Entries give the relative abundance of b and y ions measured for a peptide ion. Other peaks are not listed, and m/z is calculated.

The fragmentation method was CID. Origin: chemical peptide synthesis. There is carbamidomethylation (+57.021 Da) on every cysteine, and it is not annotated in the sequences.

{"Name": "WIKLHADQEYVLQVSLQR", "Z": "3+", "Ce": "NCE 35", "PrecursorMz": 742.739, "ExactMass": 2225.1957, "data": [[252.150, 16, "y4 2+"], [271.178, 20, "b4 2+"], [300.171, 215, "b2"], [303.178, 101, "y2"], [365.714, 29, "y6 2+"], [375.227, 10, "b6 2+"], [416.262, 184, "y3"], [422.256, 65, "y7 2+"], [428.266, 52, "b3"], [432.740, 33, "b7 2+"], [496.769, 38, "b8 2+"], [503.294, 630, "y4"], [541.350, 53, "b4"], [553.322, 61, "y9 2+"], [561.291, 98, "b9 2+"], [602.362, 447, "y5"], [642.822, 240, "b10 2+"], [678.409, 248, "b5"], [692.356, 736, "b11 2+"], [730.421, 601, "y6"], [749.446, 31, "b6"], [812.928, 630, "b13 2+"], [843.434, 543, "y14 2+"], [843.505, 543, "y7"], [862.462, 999, "b14 2+"], [864.473, 105, "b7"], [899.976, 45, "y15 2+"], [905.978, 191, "b15 2+"], [942.573, 285, "y8"], [962.520, 117, "b16 2+"], [992.531, 69, "b8"], [1020.565, 38, "y17 2+"], [1026.549, 292, "b17 2+"], [1105.636, 90, "y9"], [1121.574, 23, "b9"], [1234.679, 18, "y10"], [1284.637, 25, "b10"], [1362.738, 10, "y11"], [1383.706, 43, "b11"], [1496.790, 25, "b12"]]}

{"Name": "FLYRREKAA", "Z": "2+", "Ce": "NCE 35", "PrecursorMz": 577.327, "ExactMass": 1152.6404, "data": [[261.160, 105, "b2"], [289.187, 88, "y3"], [368.716, 60, "b5 2+"], [418.230, 100, "y4"], [433.238, 213, "b6 2+"], [447.251, 145, "y7 2+"], [497.285, 999, "b7 2+"], [532.804, 465, "b8 2+"], [574.331, 9, "y5"], [580.324, 6, "b4"], [730.432, 17, "y6"], [736.425, 160, "b5"], [865.468, 107, "b6"], [893.495, 13, "y7"], [993.563, 19, "b7"], [1006.579, 18, "y8"]]}

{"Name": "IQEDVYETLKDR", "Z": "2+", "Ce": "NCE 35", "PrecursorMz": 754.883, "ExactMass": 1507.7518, "data": [[242.150, 103, "b2"], [290.146, 62, "y2"], [371.193, 58, "b3"], [381.211, 6, "y6 2+"], [418.241, 110, "y3"], [462.743, 26, "y7 2+"], [486.219, 110, "b4"], [512.277, 60, "y8 2+"], [531.325, 121, "y4"], [569.791, 48, "y9 2+"], [585.288, 68, "b5"], [610.314, 1, "b10 2+"], [632.373, 370, "y5"], [634.312, 230, "y10 2+"], [698.341, 319, "y11 2+"], [748.351, 2, "b6"], [761.415, 228, "y6"], [877.394, 39, "b7"], [924.479, 999, "y7"], [978.441, 24, "b8"], [1023.547, 374, "y8"], [1091.526, 27, "b9"], [1138.574, 364, "y9"], [1219.620, 8, "b10"], [1267.616, 749, "y10"], [1334.647, 145, "b11"], [1395.675, 13, "y11"]]}

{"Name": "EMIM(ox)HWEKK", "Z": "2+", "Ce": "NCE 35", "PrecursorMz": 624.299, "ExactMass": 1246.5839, "data": [[261.090, 77, "b2"], [275.208, 418, "y2"], [329.638, 35, "b5 2+"], [364.198, 68, "y5 2+"], [374.174, 102, "b3"], [404.250, 103, "y3"], [437.716, 130, "y6 2+"], [487.199, 114, "b7 2+"], [494.258, 429, "y7 2+"], [521.210, 168, "b4"], [551.246, 275, "b8 2+"], [559.778, 999, "y8 2+"], [590.330, 487, "y4"], [658.269, 181, "b5"], [727.389, 256, "y5"], [844.348, 176, "b6"], [874.424, 331, "y6"], [973.391, 729, "b7"], [987.508, 135, "y7"], [1101.486, 331, "b8"], [1118.549, 37, "y8"]]}

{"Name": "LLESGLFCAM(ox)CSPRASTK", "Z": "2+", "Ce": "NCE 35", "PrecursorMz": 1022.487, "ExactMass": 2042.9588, "data": [[335.193, 1, "y3"], [356.218, 3, "b3"], [406.230, 3, "y4"], [443.250, 5, "b4"], [500.271, 6, "b5"], [527.244, 2, "y9 2+"], [562.331, 3, "y5"], [562.763, 3, "y10 2+"], [613.356, 9, "b6"], [642.778, 8, "y11 2+"], [659.383, 38, "y6"], [746.416, 26, "y7"], [760.424, 7, "b7"], [772.855, 4, "y13 2+"], [819.875, 3, "b14 2+"], [855.394, 6, "b15 2+"], [906.446, 17, "y8"], [920.455, 10, "b8"], [965.945, 9, "y17 2+"], [991.492, 999, "b9"], [1053.482, 13, "y9"], [1124.519, 19, "y10"], [1138.527, 11, "b10"], [1284.549, 31, "y11"], [1385.590, 5, "b12"], [1431.618, 19, "y12"], [1482.643, 4, "b13"], [1544.702, 5, "y13"], [1688.755, 5, "y15"], [1817.798, 2, "y16"], [1897.860, 1, "b17"], [1930.882, 1, "y17"]]}

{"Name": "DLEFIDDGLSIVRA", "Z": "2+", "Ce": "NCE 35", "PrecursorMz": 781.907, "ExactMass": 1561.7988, "data": [[229.118, 20, "b2"], [246.156, 72, "y2"], [345.224, 84, "y3"], [358.161, 51, "b3"], [358.227, 51, "y7 2+"], [458.309, 124, "y4"], [473.254, 3, "y9 2+"], [505.229, 155, "b4"], [545.341, 350, "y5"], [603.330, 52, "y11 2+"], [618.313, 157, "b5"], [658.425, 76, "y6"], [667.851, 123, "y12 2+"], [715.446, 155, "y7"], [724.393, 60, "y13 2+"], [733.340, 103, "b6"], [737.383, 999, "b13 2+"], [830.473, 86, "y8"], [848.367, 60, "b7"], [905.389, 35, "b8"], [945.500, 362, "y9"], [1018.473, 250, "b9"], [1058.584, 166, "y10"], [1105.505, 140, "b10"], [1205.652, 146, "y11"], [1218.589, 24, "b11"], [1317.657, 152, "b12"], [1334.695, 32, "y12"]]}

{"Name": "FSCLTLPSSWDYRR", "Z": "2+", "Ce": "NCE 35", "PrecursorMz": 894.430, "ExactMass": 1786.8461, "data": [[331.220, 28, "y2"], [395.138, 84, "b3"], [485.230, 35, "y7 2+"], [494.283, 999, "y3"], [508.222, 41, "b4"], [533.757, 247, "y8 2+"], [590.299, 139, "y9 2+"], [609.270, 169, "b5"], [609.310, 169, "y4"], [640.823, 168, "y10 2+"], [697.365, 235, "y11 2+"], [722.354, 193, "b6"], [777.380, 335, "y12 2+"], [795.390, 74, "y5"], [807.375, 19, "b13 2+"], [819.407, 30, "b7"], [820.896, 141, "y13 2+"], [882.422, 51, "y6"], [906.439, 9, "b8"], [969.454, 35, "y7"], [993.471, 14, "b9"], [1066.506, 626, "y8"], [1179.550, 109, "b10"], [1179.591, 109, "y9"], [1280.638, 79, "y10"], [1294.577, 161, "b11"], [1393.722, 16, "y11"], [1457.641, 4, "b12"], [1613.742, 290, "b13"]]}

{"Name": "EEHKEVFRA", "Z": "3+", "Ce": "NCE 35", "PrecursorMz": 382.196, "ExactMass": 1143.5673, "data": [[197.116, 1, "y3 2+"], [246.156, 1, "y2"], [246.650, 1, "y4 2+"], [259.092, 2, "b2"], [262.627, 1, "b4 2+"], [311.171, 1, "y5 2+"], [327.148, 1, "b5 2+"], [376.682, 999, "b6 2+"], [393.224, 8, "y3"], [396.151, 1, "b3"], [443.748, 18, "y7 2+"], [450.217, 1, "b7 2+"], [492.293, 4, "y4"], [524.246, 1, "b4"], [528.267, 2, "b8 2+"], [621.336, 1, "y5"], [653.289, 1, "b5"], [749.430, 1, "y6"], [752.357, 1, "b6"]]}

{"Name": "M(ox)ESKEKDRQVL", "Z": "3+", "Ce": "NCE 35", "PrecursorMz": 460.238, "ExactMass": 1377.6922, "data": [[132.102, 18, "y1"], [231.170, 32, "y2"], [246.610, 10, "b4 2+"], [258.169, 31, "y4 2+"], [277.085, 52, "b2"], [311.131, 5, "b5 2+"], [359.229, 66, "y3"], [364.117, 53, "b3"], [375.179, 72, "b6 2+"], [379.730, 174, "y6 2+"], [432.692, 999, "b7 2+"], [444.251, 211, "y7 2+"], [492.212, 6, "b4"], [508.298, 88, "y8 2+"], [510.743, 39, "b8 2+"], [515.330, 220, "y4"], [551.814, 859, "y9 2+"], [574.772, 78, "b9 2+"], [616.336, 422, "y10 2+"], [621.255, 205, "b5"], [624.306, 662, "b10 2+"], [630.357, 113, "y5"], [749.350, 16, "b6"], [758.452, 6, "y6"], [864.377, 12, "b7"], [887.495, 3, "y7"]]}

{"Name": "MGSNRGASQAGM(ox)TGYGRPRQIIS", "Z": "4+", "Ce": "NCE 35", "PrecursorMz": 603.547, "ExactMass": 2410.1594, "data": [[189.069, 5, "b2"], [219.134, 1, "y2"], [273.626, 1, "b5 2+"], [276.101, 3, "b3"], [290.515, 2, "y7 3+"], [302.137, 1, "b6 2+"], [309.523, 1, "y8 3+"], [332.218, 1, "y3"], [337.656, 4, "b7 2+"], [357.219, 1, "y6 2+"], [381.172, 16, "b8 2+"], [382.884, 2, "y10 3+"], [416.567, 5, "y11 3+"], [435.269, 5, "y7 2+"], [445.201, 37, "b9 2+"], [460.277, 5, "y4"], [463.780, 10, "y8 2+"], [465.578, 8, "y12 3+"], [480.719, 41, "b10 2+"], [484.586, 5, "y13 3+"], [508.265, 20, "y14 3+"], [509.230, 15, "b11 2+"], [545.312, 61, "y9 2+"], [546.245, 14, "b5"], [550.951, 44, "y15 3+"], [566.919, 14, "b17 3+"], [573.823, 32, "y10 2+"], [582.748, 5, "b12 2+"], [603.641, 2, "y17 3+"], [624.346, 36, "y11 2+"], [633.272, 8, "b13 2+"], [651.304, 3, "b19 3+"], [661.782, 2, "b14 2+"], [674.304, 54, "b7"], [674.681, 54, "y19 3+"], [697.864, 76, "y12 2+"], [726.375, 332, "y13 2+"], [731.685, 12, "b21 3+"], [741.706, 152, "y21 3+"], [760.714, 999, "y22 3+"], [761.336, 999, "b8"], [761.893, 514, "y14 2+"], [769.380, 23, "b22 3+"], [771.825, 3, "b16 2+"], [825.923, 51, "y15 2+"], [849.875, 1, "b17 2+"], [869.439, 36, "y16 2+"], [869.532, 36, "y7"], [889.394, 16, "b9"], [898.402, 1, "b18 2+"], [904.957, 2, "y17 2+"], [926.553, 1, "y8"], [933.468, 5, "y18 2+"], [960.432, 7, "b10"], [976.452, 1, "b19 2+"], [1011.518, 1, "y19 2+"], [1017.453, 3, "b11"], [1040.482, 1, "b20 2+"], [1140.567, 1, "y22 2+"], [1153.566, 1, "b22 2+"]]}

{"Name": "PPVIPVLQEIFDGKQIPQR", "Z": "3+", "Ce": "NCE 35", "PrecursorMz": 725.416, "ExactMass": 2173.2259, "data": [[257.161, 1, "y4 2+"], [294.181, 63, "b3"], [303.178, 4, "y2"], [321.190, 6, "y5 2+"], [385.238, 16, "y6 2+"], [400.230, 227, "y3"], [407.265, 145, "b4"], [413.748, 98, "y7 2+"], [471.262, 25, "y8 2+"], [504.318, 11, "b5"], [513.314, 99, "y4"], [544.796, 46, "y9 2+"], [601.338, 85, "y10 2+"], [603.386, 84, "b6"], [641.373, 175, "y5"], [665.859, 25, "y11 2+"], [716.471, 180, "b7"], [729.889, 7, "y12 2+"], [767.437, 9, "b14 2+"], [769.468, 29, "y6"], [786.431, 24, "y13 2+"], [826.489, 118, "y7"], [831.467, 53, "b15 2+"], [835.965, 22, "y14 2+"], [844.529, 36, "b8"], [884.491, 999, "y15 2+"], [888.009, 151, "b16 2+"], [936.535, 17, "b17 2+"], [941.516, 313, "y8"], [973.572, 141, "b9"], [990.568, 161, "y17 2+"], [1039.094, 214, "y18 2+"], [1086.656, 51, "b10"], [1088.585, 130, "y9"], [1201.669, 23, "y10"], [1233.724, 17, "b11"], [1330.711, 11, "y11"], [1348.751, 67, "b12"], [1405.773, 17, "b13"], [1458.770, 3, "y12"], [1533.868, 7, "b14"], [1571.854, 3, "y13"], [1670.922, 1, "y14"], [1767.975, 1, "y15"]]}

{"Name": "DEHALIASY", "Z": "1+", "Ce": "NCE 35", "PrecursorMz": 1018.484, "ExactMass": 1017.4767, "data": [[340.150, 3, "y3"], [382.136, 83, "b3"], [453.173, 260, "b4"], [453.234, 260, "y4"], [566.257, 634, "b5"], [566.318, 634, "y5"], [637.356, 93, "y6"], [679.341, 999, "b6"], [750.378, 831, "b7"], [774.414, 105, "y7"], [837.410, 559, "b8"], [903.457, 50, "y8"]]}

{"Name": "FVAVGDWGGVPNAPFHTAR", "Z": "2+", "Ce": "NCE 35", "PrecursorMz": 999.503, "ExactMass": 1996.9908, "data": [[318.181, 20, "b3"], [347.204, 15, "y3"], [417.250, 14, "b4"], [474.271, 6, "b5"], [484.263, 31, "y4"], [505.762, 11, "y9 2+"], [555.296, 10, "y10 2+"], [589.298, 44, "b6"], [612.318, 12, "y12 2+"], [631.331, 15, "y5"], [705.357, 74, "y13 2+"], [728.384, 228, "y6"], [762.871, 9, "y14 2+"], [775.377, 29, "b7"], [791.381, 54, "y15 2+"], [799.421, 79, "y7"], [826.404, 6, "b16 2+"], [832.399, 35, "b8"], [840.916, 125, "y16 2+"], [876.434, 156, "y17 2+"], [876.928, 156, "b17 2+"], [889.420, 89, "b9"], [912.447, 5, "b18 2+"], [913.464, 28, "y8"], [988.489, 136, "b10"], [1010.517, 999, "y9"], [1085.542, 3, "b11"], [1109.585, 48, "y10"], [1166.607, 89, "y11"], [1199.584, 9, "b12"], [1223.628, 187, "y12"], [1270.621, 40, "b13"], [1367.674, 5, "b14"], [1409.707, 154, "y13"], [1514.743, 7, "b15"], [1524.734, 26, "y14"], [1581.756, 69, "y15"], [1651.802, 14, "b16"], [1680.824, 8, "y16"], [1751.861, 6, "y17"], [1752.849, 17, "b17"], [1823.886, 14, "b18"]]}